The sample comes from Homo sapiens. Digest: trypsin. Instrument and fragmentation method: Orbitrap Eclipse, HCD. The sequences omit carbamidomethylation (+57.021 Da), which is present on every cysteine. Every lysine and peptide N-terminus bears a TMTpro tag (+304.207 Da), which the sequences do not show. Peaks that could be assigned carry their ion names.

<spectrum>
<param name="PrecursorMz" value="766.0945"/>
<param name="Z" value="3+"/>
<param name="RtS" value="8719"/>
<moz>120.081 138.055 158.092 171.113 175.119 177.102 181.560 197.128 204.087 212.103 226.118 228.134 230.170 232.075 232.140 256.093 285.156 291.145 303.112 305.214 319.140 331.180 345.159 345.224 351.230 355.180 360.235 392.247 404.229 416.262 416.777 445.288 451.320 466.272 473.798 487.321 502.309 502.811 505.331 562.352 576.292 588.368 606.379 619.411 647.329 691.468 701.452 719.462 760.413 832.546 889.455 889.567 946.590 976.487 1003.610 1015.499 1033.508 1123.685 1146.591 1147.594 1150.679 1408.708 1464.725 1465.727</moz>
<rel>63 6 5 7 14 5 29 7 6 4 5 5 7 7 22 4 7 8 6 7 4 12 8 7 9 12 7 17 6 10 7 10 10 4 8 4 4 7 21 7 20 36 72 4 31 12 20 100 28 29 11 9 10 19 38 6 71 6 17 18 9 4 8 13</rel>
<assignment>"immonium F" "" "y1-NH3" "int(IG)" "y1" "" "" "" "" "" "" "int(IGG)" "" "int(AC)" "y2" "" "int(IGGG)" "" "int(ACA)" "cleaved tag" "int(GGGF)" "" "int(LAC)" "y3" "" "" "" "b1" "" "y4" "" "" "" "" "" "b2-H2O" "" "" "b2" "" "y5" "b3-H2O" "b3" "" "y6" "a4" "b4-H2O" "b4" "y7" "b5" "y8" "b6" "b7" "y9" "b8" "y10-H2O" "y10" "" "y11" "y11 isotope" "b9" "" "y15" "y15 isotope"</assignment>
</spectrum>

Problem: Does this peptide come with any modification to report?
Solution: Negative.

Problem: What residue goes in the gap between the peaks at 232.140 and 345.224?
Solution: The separation is 113.084, consistent with leucine or isoleucine (L/I) at residue mass 113.084.

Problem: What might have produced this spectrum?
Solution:
#1 SITIIGGGFLGSELACALGR (confidence 99%)

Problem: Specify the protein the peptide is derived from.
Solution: Apoptosis-inducing factor 1, mitochondrial (AIFM1, O95831), residues 302 to 321.